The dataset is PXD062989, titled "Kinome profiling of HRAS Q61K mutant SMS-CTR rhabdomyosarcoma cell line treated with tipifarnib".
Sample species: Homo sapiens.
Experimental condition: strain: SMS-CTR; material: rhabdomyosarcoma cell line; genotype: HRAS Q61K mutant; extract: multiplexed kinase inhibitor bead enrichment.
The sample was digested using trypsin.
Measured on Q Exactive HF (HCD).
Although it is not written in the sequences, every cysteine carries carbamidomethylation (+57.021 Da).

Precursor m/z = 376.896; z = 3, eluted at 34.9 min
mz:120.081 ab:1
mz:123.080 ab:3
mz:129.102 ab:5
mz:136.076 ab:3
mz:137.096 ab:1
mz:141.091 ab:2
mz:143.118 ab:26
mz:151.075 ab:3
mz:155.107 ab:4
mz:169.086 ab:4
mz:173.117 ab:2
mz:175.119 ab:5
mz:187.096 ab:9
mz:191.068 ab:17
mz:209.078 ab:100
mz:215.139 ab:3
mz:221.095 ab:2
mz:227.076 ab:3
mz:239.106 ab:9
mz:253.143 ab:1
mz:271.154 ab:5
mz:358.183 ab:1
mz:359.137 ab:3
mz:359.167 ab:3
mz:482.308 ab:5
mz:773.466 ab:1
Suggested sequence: LELYKPLPR, probability 50%; or anything else, probability 50%
Precursor neutral mass: 1127.666 Da
Assigned peaks:
mz:120.081 ab:1 n/a
mz:123.080 ab:3 n/a
mz:129.102 ab:5 n/a
mz:136.076 ab:3 immonium Y
mz:137.096 ab:1 n/a
mz:141.091 ab:2 n/a
mz:143.118 ab:26 n/a
mz:151.075 ab:3 n/a
mz:155.107 ab:4 n/a
mz:169.086 ab:4 n/a
mz:173.117 ab:2 n/a
mz:175.119 ab:5 y1
mz:187.096 ab:9 n/a
mz:191.068 ab:17 n/a
mz:209.078 ab:100 n/a
mz:215.139 ab:3 a2
mz:221.095 ab:2 n/a
mz:227.076 ab:3 n/a
mz:239.106 ab:9 n/a
mz:253.143 ab:1 n/a
mz:271.154 ab:5 n/a
mz:358.183 ab:1 n/a
mz:359.137 ab:3 n/a
mz:359.167 ab:3 n/a
mz:482.308 ab:5 y4
mz:773.466 ab:1 y6